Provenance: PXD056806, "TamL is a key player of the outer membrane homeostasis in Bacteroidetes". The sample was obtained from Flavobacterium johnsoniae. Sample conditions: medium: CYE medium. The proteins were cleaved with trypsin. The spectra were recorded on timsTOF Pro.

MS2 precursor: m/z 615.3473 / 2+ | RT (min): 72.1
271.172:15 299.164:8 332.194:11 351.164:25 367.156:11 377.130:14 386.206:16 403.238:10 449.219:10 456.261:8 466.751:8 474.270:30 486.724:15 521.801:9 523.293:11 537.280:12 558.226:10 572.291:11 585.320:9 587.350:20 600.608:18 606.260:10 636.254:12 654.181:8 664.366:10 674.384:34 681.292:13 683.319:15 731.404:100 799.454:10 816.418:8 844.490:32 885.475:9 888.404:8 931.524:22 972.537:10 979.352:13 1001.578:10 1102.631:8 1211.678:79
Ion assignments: 731.40 [y6]; 844.49 [y7 +L]; 972.54 [y8 +Q]; 386.21 [b3 +KEQ]
Leading candidate: KEQLAIDEKR [0.90]
Modifications: none | Monoisotopic mass: 1228.6776 Da | Precursor error: +2.0 ppm | Explained intensity: 23% | Cleavages seen: 3 of 9 | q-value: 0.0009 | Organism: Flavobacterium johnsoniae | Residues the ladder does not order: K1-E2, A5-R10